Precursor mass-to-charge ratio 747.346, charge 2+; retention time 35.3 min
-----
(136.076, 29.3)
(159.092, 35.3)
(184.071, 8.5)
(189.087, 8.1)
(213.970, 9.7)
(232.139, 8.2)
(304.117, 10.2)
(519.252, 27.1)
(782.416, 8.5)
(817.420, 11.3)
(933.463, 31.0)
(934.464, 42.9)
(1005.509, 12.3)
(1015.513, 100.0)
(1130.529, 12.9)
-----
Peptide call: STDWAPVRAESSTS - 0.60; or something else - 0.40
Neutral mass: 1492.677 Da
Peak identities: 933.463 (y9) | 189.087 (b2) | 304.117 (b3) | 159.092 (W immonium)

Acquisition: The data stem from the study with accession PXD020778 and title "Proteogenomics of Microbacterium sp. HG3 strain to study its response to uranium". Sample organism: Microbacterium sp. The sample: strain: HG3. The digest was prepared with trypsin. Acquired on Q Exactive HF.